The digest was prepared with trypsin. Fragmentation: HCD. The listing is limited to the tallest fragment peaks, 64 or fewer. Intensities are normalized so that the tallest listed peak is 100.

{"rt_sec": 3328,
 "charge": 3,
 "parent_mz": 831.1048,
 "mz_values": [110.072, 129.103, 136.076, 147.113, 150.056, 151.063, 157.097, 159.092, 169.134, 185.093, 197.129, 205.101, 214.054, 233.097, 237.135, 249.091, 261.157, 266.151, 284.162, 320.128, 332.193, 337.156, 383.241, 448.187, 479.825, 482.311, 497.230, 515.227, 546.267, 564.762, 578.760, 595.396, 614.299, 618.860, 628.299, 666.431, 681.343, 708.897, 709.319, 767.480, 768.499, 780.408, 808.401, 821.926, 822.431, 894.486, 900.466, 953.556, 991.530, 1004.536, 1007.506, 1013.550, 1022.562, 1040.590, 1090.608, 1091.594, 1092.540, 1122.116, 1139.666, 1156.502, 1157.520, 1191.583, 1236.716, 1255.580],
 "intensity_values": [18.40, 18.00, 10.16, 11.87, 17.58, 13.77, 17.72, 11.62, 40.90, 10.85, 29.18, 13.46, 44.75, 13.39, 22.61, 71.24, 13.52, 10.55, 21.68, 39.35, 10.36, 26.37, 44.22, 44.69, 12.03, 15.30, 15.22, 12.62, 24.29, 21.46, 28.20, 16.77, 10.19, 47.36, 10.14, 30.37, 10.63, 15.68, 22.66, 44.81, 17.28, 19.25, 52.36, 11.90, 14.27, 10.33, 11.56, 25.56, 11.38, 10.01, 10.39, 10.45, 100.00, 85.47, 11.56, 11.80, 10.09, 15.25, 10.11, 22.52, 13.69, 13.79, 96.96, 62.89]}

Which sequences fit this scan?
- TM(+15.99)AQPPVHDYVPVSWTALVHVK	very high

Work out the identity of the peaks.
m/z 110.07: Imm-H
m/z 129.10: y1-H2O+
m/z 136.08: Imm-Y
m/z 147.11: y1+
m/z 159.09: Imm-W
m/z 169.13: int(PV-CO)
m/z 185.09: b2-CH4SO+
m/z 197.13: int(PV)
m/z 237.14: int(VH)
m/z 249.09: b2+
m/z 266.15: int(PVS-H2O)
m/z 284.16: int(PVS)
m/z 320.13: b3+
m/z 383.24: y3+
m/z 448.19: b4+
m/z 482.31: y4+
m/z 497.23: b9++
m/z 515.23: int(VHDY)
m/z 546.27: int(PPVHD)
m/z 578.76: b10++
m/z 595.40: y5+
m/z 618.86: y11++
m/z 628.30: b11++
m/z 666.43: y6+
m/z 767.48: y7+
m/z 953.56: y8+
m/z 1013.55: y18-H2O++
m/z 1022.56: y18++
m/z 1040.59: y9+
m/z 1122.12: y20++
m/z 1139.67: y10+
m/z 1156.50: b10+
m/z 1191.58: b11-CH4SO+
m/z 1236.72: y11+
m/z 1255.58: b11+